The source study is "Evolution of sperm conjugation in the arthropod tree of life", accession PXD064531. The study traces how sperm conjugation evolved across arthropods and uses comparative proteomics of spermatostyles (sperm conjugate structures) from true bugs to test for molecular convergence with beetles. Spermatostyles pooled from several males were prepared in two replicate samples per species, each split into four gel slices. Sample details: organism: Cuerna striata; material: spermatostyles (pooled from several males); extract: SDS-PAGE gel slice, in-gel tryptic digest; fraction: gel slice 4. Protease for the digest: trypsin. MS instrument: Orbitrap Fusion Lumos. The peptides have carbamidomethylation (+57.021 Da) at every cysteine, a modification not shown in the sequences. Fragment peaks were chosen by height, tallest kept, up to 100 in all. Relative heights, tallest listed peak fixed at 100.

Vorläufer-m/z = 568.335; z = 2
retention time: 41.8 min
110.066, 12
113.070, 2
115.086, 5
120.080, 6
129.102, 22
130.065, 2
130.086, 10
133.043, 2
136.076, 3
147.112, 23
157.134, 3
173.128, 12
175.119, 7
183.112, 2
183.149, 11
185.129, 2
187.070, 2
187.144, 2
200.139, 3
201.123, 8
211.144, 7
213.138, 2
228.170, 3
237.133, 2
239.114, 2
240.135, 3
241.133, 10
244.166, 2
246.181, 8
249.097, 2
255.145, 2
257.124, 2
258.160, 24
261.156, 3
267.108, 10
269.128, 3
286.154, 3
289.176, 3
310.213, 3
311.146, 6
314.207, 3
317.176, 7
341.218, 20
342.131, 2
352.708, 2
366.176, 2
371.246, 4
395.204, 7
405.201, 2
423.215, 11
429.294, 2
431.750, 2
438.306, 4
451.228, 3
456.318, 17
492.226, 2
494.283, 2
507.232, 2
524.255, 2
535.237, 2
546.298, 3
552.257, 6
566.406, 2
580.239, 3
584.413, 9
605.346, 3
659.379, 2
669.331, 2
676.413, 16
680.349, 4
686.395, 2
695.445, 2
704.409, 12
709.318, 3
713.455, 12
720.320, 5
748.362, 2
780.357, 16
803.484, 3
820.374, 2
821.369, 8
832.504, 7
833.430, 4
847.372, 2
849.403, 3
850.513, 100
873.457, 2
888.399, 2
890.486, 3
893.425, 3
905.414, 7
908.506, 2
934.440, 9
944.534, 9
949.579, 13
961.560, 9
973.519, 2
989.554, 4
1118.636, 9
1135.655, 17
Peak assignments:
- y1 +K, 147.11
- y2 +V, 246.18
- y4 +PL, 456.32
- y5 +K, 584.41
- y6 +E, 713.46
- y7 +H, 850.51
- y8 +V, 949.58
- b2 +WV, 286.15
- b3 +H, 423.22
- b4 +E, 552.26
- b5 +K, 680.35
- b7 +PL, 890.49
- b8 +V, 989.55
- y1-H2O, 129.10
- y1-NH3, 130.09
- y2-H2O, 228.17
- y4-H2O, 438.31
- y6-H2O, 695.45
- y7-H2O, 832.50
- b3-H2O, 405.20
- b7-NH3, 873.46
- a2, 258.16
- a8, 961.56
- parent, 1135.66
- internal PLV, 310.21
- internal VHE, 366.18
- internal HEK, 395.20
Candidates:
  WVHEKPLVK | very high, 99%
Modified residues: none; Formula: C55H86N14O12; Bond coverage: 7 of 8; Protein: NADH dehydrogenase [ubiquinone] iron-sulfur protein 4, mitochondrial (g.10313, A0A1B6GVE2); Observed mass: 1134.655 Da; Order taken from the database: P6-L7